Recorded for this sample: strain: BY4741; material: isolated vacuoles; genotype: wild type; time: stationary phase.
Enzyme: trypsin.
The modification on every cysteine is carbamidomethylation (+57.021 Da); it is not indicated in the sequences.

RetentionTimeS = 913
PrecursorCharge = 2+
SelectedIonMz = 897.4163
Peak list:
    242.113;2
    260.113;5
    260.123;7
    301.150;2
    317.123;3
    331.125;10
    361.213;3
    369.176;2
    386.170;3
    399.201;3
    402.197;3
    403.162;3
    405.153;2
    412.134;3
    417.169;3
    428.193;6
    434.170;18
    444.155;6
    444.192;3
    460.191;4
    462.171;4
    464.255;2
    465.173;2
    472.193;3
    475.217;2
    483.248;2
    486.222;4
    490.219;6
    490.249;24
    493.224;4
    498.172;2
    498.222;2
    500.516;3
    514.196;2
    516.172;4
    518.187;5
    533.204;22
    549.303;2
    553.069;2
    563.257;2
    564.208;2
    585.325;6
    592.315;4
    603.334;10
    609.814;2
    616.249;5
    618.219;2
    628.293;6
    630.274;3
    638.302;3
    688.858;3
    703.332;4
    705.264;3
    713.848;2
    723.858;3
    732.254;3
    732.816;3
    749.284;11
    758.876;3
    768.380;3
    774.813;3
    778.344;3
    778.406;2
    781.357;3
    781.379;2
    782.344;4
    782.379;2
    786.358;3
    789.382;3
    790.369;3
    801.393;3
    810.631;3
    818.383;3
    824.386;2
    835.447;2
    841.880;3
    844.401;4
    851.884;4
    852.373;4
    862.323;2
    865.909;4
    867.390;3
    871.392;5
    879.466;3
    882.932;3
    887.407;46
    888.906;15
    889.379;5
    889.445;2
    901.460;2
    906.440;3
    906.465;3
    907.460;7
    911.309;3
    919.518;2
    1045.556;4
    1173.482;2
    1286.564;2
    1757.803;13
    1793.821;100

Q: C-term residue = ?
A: K = lysine.

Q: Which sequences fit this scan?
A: TDNMATDQNSIIEDVK
Estimated confidence: almost certain

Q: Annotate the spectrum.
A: 331.125 b3 | 361.213 y3 | 434.170 a4 | 444.155 b4-H2O | 462.171 b4 | 490.249 y4 | 516.172 b5-NH3 | 533.204 b5 | 585.325 y5-H2O | 603.334 y5 | 616.249 b6-H2O | 732.254 b7-NH3 | 749.284 b7 | 789.382 y14++ | 888.906 prec-NH3++ | 1045.556 y9 | 1173.482 b11-H2O | 1286.564 b12-H2O | 1793.821 prec